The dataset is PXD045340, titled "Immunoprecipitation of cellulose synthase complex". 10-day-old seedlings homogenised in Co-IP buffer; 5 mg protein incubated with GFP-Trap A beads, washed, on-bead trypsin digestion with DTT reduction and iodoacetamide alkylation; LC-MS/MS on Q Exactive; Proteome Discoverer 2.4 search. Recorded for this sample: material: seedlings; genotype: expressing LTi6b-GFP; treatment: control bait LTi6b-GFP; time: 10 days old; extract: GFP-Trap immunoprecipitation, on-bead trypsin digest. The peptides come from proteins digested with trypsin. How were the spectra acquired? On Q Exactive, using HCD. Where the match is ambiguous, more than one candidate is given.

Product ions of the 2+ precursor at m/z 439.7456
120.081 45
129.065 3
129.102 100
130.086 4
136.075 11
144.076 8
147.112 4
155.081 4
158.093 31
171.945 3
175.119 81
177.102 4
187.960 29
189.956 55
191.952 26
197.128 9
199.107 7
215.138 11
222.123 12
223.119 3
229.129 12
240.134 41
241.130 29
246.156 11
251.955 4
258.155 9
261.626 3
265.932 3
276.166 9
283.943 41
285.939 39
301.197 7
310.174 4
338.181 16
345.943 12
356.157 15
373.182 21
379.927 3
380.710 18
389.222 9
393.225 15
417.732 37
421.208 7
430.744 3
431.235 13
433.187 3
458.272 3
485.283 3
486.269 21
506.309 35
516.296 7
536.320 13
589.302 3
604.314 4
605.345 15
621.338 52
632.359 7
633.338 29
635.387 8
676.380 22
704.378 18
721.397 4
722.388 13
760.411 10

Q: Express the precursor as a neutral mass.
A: Subtract 1.00728 from the m/z and multiply the result by 2: 877.477 Da.

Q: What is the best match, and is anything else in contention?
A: TRDLFAR
Confidence: 99%

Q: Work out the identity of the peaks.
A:
- Imm-F, 120.08
- y1-NH3, 158.09
- y1, 175.12
- y2-NH3, 229.13
- b2-NH3, 241.13
- y2, 246.16
- b2, 258.16
- b3-NH3, 356.16
- b3, 373.18
- y6-NH3²⁺, 380.71
- y6²⁺, 389.22
- y3, 393.23
- precursor-H2O²⁺, 430.74
- precursor-NH3²⁺, 431.24
- a4, 458.27
- b4, 486.27
- y4, 506.31
- y5-NH3, 604.31
- a5, 605.35
- y5, 621.34
- b5, 633.34
- a6, 676.38
- b6, 704.38
- y6-NH3, 760.41

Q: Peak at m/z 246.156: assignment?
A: The signal at m/z 246.156 corresponds to y2, namely the last 2 residues (AR), charge 1+.

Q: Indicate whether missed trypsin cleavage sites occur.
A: 1 (after R2).

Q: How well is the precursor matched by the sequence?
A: m/z calculated: 439.7458. Resulting error: -0.4 ppm.

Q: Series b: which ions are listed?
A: b2, b3, b4, b5 and b6.